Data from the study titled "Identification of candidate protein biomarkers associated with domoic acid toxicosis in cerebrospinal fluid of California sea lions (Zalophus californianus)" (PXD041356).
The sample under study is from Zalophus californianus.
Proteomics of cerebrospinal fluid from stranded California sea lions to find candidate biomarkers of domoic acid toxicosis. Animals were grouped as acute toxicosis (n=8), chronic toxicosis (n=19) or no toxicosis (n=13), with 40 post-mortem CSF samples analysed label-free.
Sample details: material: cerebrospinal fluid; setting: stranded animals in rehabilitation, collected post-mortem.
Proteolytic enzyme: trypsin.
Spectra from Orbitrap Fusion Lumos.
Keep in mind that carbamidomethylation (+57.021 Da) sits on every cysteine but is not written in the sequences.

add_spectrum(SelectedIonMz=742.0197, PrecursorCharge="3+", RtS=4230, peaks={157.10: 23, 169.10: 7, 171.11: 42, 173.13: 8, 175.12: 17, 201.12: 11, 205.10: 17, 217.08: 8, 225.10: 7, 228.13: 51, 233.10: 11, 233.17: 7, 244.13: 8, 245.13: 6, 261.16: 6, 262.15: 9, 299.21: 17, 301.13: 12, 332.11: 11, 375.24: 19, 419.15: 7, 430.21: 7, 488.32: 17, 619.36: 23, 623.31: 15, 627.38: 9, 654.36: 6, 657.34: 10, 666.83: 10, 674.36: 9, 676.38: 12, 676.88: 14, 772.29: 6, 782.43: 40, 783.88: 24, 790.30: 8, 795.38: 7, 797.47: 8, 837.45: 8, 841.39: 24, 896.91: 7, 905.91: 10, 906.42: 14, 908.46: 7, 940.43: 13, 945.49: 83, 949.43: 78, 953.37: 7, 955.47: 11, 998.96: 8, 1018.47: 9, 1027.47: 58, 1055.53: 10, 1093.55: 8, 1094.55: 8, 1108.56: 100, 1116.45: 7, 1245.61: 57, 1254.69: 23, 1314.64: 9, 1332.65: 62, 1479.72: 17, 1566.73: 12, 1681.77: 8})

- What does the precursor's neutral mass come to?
  The calculation (m/z − 1.00728) × 3 returns 2223.037 Da.

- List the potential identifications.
  AVGVSEDSFSHYYYMILSR
How sure: 99%
Alternatives: nothing close

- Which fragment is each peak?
  y_1 (175.12), y_2 (262.15), y_3 (375.24), y_4 (488.32), y_5 (619.36), y_6 (782.43), y_7 (945.49), y_8 (1108.56), y_9 (1245.61), y_9^2+ (623.31), y_10 (1332.65), y_10^2+ (666.83), y_11 (1479.72), y_12^2+ (783.88), y_13 (1681.77), y_13^2+ (841.39), y_14^2+ (905.91), y_15^2+ (949.43), y_16^2+ (998.96), y_17^2+ (1027.47), b_2 (171.11), b_3 (228.13), y_2-NH3 (245.13), y_10-H2O (1314.64), y_14-H2O^2+ (896.91), y_15-H2O^2+ (940.43), y_17-H2O^2+ (1018.47), internal VG (157.10), internal LS-CO (173.13), internal LS (201.12), internal SE (217.08), internal SH (225.10), internal GVS (244.13), internal HY (301.13), internal SED (332.11), internal SEDS (419.15), y_14^2+ isotope (906.42)

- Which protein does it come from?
  Complement C4-B-like (LOC113927201, A0A6J2DQU4), residues 493 to 511.